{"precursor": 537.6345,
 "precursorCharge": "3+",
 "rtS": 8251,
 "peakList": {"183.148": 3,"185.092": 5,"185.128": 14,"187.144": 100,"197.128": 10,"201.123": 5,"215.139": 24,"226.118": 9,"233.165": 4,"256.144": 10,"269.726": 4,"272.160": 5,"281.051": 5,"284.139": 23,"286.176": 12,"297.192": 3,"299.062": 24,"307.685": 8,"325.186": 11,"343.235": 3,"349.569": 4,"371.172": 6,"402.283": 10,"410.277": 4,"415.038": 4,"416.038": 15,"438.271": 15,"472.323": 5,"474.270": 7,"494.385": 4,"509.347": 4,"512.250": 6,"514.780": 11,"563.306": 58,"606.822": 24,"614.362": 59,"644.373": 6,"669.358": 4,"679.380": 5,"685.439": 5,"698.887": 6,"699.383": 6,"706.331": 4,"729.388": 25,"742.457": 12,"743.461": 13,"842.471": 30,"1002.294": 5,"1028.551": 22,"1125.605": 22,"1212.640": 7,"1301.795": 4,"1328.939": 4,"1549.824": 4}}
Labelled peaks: 402.28 y3, 614.36 y5, 307.69 y5++, 729.39 y6, 842.47 y7, 1028.55 y8, 514.78 y8++, 1125.61 y9, 563.31 y9++, 1212.64 y10, 606.82 y10++, 698.89 y12++, 215.14 b2, 286.18 b3, 669.36 b12++, 197.13 b2-H2O, 187.14 a2, 185.09 internal SP, 185.13 internal LA, 201.12 internal LS, 256.14 internal PW-CO, 272.16 internal ALS, 284.14 internal PW, 371.17 internal SPW, 512.25 internal PWID, 699.38 y12++ isotope
Peptide call: TLALSPWIDPDKVR, 99%
Calculated monoisotopic mass: 1609.8828 Da
Matched intensity: 73%
Cleavages seen: 10 of 13
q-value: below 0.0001
Source protein: Glycosyl transferase (CT0225, Q8KFU6)
Protein positions: 117-130
Measured neutral mass: 1609.882 Da

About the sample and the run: Organism: Chlorobaculum tepidum TLS. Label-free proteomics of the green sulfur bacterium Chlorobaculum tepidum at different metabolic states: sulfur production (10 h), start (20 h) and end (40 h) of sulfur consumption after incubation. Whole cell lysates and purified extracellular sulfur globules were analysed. Recorded for this sample: material: whole cell lysate; time: 40 hours post incubation. Digestion protease: trypsin. Precursors were fragmented using HCD.